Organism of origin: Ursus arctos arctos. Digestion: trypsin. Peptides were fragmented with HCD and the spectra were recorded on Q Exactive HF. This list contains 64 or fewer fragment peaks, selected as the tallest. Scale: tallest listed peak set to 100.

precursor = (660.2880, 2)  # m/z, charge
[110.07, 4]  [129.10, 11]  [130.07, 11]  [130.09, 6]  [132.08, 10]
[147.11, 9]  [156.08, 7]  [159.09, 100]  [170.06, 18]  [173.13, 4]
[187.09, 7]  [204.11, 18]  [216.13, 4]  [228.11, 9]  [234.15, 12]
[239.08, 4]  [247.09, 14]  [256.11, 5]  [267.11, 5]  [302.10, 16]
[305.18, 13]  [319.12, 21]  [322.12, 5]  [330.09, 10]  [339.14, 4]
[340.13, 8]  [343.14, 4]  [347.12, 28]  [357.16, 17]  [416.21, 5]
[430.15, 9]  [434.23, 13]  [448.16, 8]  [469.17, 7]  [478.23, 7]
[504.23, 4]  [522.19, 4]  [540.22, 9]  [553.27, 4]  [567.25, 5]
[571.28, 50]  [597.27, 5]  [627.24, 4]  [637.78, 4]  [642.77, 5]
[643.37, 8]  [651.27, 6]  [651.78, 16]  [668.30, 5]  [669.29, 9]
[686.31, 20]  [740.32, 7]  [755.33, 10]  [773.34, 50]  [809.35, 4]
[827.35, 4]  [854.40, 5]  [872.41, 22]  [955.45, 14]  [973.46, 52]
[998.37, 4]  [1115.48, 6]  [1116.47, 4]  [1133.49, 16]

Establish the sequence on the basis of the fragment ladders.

The neutral mass of the precursor (m/z 660.2880, 2+) is 1318.561 Da.

y series read C-terminus first; origin at water plus a proton (19.018):
y1 147.11: +128.09 = K
y2 234.15: +87.04 = S
y3 305.18: +71.03 = A
y4 434.23: +129.05 = E
y5 571.28: +137.05 = H
y6 686.31: +115.03 = a mass that would fit D
y7 773.34: +87.03 = S
y8 872.41: +99.07 = V
y9 973.46: +101.05 = T
y10 1133.49: +160.03 = C(+57.02)
Remainder from the last y ion to MH+: 186.08 = W

Start at 1.007 (a proton) and follow the b series from the N-terminus:
b2 347.12: +346.11 = a mass that would fit C(+57.02) + W
b3 448.16: +101.04 = T

The steps fix WC(cam)TVS[115.03 Da]HEASK, where a mass stands for residues that they leave open.

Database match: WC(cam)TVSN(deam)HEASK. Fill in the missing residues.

N(deam) weighs 115.027, for the gap of 115.03.
Whole peptide: calculated 1318.561 Da, measured 1318.561.

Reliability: 99%
Ions assigned:
mz,ion
110.07,imm(H)
129.10,y1-H2O
130.09,y1-NH3
147.11,y1
159.09,imm(W)
216.13,y2-H2O
234.15,y2
267.11,int(HE)
305.18,y3
319.12,a2
322.12,int(SN(deam)H-H2O)
340.13,int(SN(deam)H)
347.12,b2
416.21,y4-H2O
430.15,b3-H2O
434.23,y4
448.16,b3
469.17,int(SN(deam)HE)
478.23,y9-H2O 2+
553.27,y5-H2O
567.25,y10 2+
571.28,y5
651.78,p-NH3 2+
668.30,y6-H2O
669.29,y6-NH3
686.31,y6
755.33,y7-H2O
773.34,y7
854.40,y8-H2O
872.41,y8
955.45,y9-H2O
973.46,y9
998.37,b8-NH3
1115.48,y10-H2O
1116.47,y10-NH3
1133.49,y10